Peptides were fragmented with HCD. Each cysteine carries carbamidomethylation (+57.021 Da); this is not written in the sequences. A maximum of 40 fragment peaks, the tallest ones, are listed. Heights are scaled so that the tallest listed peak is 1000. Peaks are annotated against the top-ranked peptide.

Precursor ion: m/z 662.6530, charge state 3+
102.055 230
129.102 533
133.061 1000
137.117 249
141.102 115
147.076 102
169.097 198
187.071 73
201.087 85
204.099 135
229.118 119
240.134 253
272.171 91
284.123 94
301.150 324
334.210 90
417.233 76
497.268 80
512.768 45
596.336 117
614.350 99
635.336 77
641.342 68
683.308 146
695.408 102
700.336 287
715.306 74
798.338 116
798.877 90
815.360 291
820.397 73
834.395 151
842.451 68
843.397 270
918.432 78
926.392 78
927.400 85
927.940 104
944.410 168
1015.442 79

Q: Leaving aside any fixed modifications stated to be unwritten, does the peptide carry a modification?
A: Yes. Present: deamidation on N11.

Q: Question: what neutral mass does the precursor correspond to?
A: It is 1984.937 Da, since (m/z − 1.00728) × 3 gives that value.

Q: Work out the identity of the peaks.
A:
y(1)	133.061
y(2)	204.099
y(3)	301.150
y(7)	700.336
y(8)	815.360
y(9)	944.410
y(10)	1015.442
b(5)	614.350
b(7)	842.451
b(15)^2+	843.397
y(2)-NH3	187.071
y(3)-NH3	284.123
y(7)-NH3	683.308
y(8)-NH3	798.338
y(9)-H2O	926.392
b(2)-H2O	240.134
b(4)-H2O	497.268
b(5)-H2O	596.336
b(6)-H2O	695.408
b(9)-H2O^2+	512.768
b(14)-H2O^2+	798.877
b(15)-H2O^2+	834.395
b(17)-H2O^2+	918.432
a(1)	102.055
internal AP-CO	141.102
internal AP	169.097
internal EA	201.087
internal EV	229.118
y(9)-H2O isotope	927.400

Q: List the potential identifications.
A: {"EKKEVVEEAEN[Deamidated]GRDAPAN": "secure, 99%"}

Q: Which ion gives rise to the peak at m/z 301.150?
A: What appears at m/z 301.150 is y(3), namely the last 3 residues (PAN), charge 1+.